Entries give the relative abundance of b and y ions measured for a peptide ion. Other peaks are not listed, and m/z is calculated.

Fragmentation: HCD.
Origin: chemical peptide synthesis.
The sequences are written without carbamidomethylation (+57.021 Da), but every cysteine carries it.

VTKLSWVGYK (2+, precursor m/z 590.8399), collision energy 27
147.113 : 170 y1 | 201.123 : 210 b2 | 310.176 : 50 y2 | 329.218 : 110 b3 | 367.198 : 170 y3
442.302 : 200 b4 | 466.266 : 90 y4 | 490.782 : 999 y8(2+) | 529.334 : 30 b5 | 541.306 : 679 y9(2+)
652.345 : 120 y5 | 715.414 : 40 b6 | 739.377 : 659 y6 | 814.482 : 30 b7 | 852.461 : 789 y7
871.504 : 40 b8 | 980.556 : 410 y8 | 1081.604 : 90 y9

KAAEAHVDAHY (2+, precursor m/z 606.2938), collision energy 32
182.081 : 150 y1 | 200.139 : 110 b2 | 271.176 : 110 b3 | 319.140 : 679 y2 | 371.169 : 130 y6(2+)
390.177 : 689 y3 | 400.219 : 210 b4 | 406.688 : 100 y7(2+) | 411.709 : 150 b8(2+) | 447.227 : 210 b9(2+)
471.256 : 120 b5 | 505.204 : 400 y4 | 506.728 : 400 y9(2+) | 515.757 : 729 b10(2+) | 542.246 : 350 y10(2+)
604.273 : 430 y5 | 608.315 : 250 b6 | 707.383 : 240 b7 | 741.331 : 609 y6 | 812.369 : 549 y7
822.410 : 619 b8 | 893.448 : 999 b9 | 941.411 : 250 y8 | 1012.448 : 539 y9 | 1083.485 : 629 y10

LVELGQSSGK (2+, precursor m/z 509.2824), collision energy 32
147.113 : 20 y1 | 204.134 : 40 y2 | 213.160 : 460 b2 | 291.166 : 90 y3 | 342.202 : 170 b3
378.198 : 190 y4 | 506.257 : 40 y5 | 563.278 : 480 y6 | 676.362 : 380 y7 | 805.405 : 999 y8
904.473 : 130 y9

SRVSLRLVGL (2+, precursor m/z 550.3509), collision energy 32
132.102 : 160 y1 | 189.123 : 460 y2 | 244.140 : 290 b2 | 288.192 : 70 y3 | 343.209 : 50 b3
350.217 : 370 b6(2+) | 406.759 : 130 b7(2+) | 430.241 : 50 b4 | 456.293 : 140 b8(2+) | 484.804 : 170 b9(2+)
506.835 : 90 y9(2+) | 543.325 : 100 b5 | 557.377 : 90 y5 | 670.461 : 110 y6 | 757.493 : 579 y7
856.561 : 999 y8